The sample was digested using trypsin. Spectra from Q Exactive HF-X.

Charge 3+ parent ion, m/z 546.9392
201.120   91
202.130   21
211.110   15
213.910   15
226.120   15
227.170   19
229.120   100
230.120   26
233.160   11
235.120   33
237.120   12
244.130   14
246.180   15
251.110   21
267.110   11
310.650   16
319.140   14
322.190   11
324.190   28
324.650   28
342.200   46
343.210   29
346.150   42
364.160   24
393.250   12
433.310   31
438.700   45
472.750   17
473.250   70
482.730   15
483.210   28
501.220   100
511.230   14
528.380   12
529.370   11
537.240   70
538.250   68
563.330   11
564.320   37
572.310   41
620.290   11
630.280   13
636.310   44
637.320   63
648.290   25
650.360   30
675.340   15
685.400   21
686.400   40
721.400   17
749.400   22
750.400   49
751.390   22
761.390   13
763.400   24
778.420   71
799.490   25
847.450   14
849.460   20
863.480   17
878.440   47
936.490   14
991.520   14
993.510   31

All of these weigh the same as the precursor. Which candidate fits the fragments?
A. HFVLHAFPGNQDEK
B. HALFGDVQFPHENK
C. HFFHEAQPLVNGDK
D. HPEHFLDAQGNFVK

D fits best. Count the b and y ions that match: 1 for A, 2 for B, 1 for C and 15 for D.

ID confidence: 99%
Fragment ions: 501.220 -> b4 | 538.250 -> b9++ | 878.440 -> y8 | 438.700 -> b7++ | 346.150 -> b3-H2O | 564.320 -> y5 | 235.120 -> b2 | 324.650 -> b5++ | 483.210 -> b4-H2O | 648.290 -> b5 | 763.400 -> y7 | 364.160 -> b3 | 751.390 -> y13++ | 251.110 -> b4++ | 675.340 -> y6-NH3 | 246.180 -> y2 | 511.230 -> internal PEHF | 991.520 -> y9 | 319.140 -> internal GNF | 630.280 -> b5-H2O | 393.250 -> y3 | 620.290 -> a5